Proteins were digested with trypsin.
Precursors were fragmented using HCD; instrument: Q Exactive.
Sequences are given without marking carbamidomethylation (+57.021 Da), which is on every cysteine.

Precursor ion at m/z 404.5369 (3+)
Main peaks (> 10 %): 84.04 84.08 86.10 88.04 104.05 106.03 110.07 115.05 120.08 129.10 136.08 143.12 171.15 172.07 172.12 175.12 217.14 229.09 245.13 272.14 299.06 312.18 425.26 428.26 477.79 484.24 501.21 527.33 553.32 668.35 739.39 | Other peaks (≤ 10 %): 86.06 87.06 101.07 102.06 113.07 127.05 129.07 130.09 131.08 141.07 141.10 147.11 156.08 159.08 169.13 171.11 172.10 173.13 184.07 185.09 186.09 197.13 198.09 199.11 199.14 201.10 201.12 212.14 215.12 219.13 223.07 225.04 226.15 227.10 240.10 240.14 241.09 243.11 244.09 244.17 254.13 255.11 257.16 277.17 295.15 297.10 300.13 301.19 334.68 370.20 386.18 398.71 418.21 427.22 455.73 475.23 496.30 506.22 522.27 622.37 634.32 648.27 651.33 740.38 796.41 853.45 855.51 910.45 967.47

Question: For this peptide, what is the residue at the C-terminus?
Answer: R = arginine.

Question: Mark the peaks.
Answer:
86.10 imm. L/I
87.06 internal GG-CO
88.04 imm. D
101.07 internal GA-CO
104.05 imm. M
110.07 imm. H
115.05 internal GG
129.07 internal GA
143.12 internal LG-CO
171.11 internal LG
172.07 internal GGG
175.12 y1
186.09 internal GGA
217.14 a2
229.09 internal GGGG
243.11 internal GGGA
244.09 internal GAD
245.13 b2
277.17 y5 2+
295.15 y2-NH3
312.18 y2
334.68 y6 2+
370.20 y7 2+
398.71 y8 2+
418.21 y9-H2O 2+
425.26 y3
427.22 y9 2+
455.73 y10 2+
475.23 y11-H2O 2+
484.24 y11 2+
496.30 y4
553.32 y5
651.33 y6-NH3
668.35 y6
739.39 y7
796.41 y8
910.45 y10
967.47 y11

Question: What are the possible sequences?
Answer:
* MLGGGGADGAIHR | 0.99

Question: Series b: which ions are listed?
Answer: b2.

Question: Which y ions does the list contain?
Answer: y1, y2, y3, y4, y5, y6, y7, y8, y9, y10 and y11.

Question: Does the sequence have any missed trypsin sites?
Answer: Zero.